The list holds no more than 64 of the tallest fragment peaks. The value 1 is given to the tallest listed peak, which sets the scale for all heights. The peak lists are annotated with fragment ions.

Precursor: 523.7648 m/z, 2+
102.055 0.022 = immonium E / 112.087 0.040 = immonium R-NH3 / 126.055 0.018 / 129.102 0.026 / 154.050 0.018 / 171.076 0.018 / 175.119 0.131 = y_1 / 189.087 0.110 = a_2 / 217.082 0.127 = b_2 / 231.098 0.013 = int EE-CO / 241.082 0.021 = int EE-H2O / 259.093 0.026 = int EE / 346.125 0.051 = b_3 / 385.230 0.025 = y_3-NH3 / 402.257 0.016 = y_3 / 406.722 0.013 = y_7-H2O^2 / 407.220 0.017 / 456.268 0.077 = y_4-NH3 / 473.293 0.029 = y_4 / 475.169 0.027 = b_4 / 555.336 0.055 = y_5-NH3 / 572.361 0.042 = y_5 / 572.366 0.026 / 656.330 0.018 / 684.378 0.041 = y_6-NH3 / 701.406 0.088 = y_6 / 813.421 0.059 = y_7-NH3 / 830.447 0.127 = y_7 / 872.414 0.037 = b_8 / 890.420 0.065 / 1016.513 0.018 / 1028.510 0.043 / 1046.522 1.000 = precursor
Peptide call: SEEEVAARR
Match confidence: firm
Not ruled out: none
Formula: C41H71N15O17
Monoisotopic mass: 1045.5152 Da
Bonds covered: 6 of 8
Protein: Lactotransferrin (LTF, P02788)
Organism: Homo sapiens
Neutral mass: 1045.515 Da
Stretches of unproven order: S1-E2, A7-R8

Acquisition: The origin of the sample is Homo sapiens. The sample: strain: peripheral blood mononuclear cells; material: whole cell lysate; extract: affinity pull-down on immobilised UNC0965 (biotinylated UNC0638). Protease used: trypsin. MS instrument: Q Exactive. Fragment m/z values are singly charged equivalents where a charge could be assigned, and as recorded otherwise.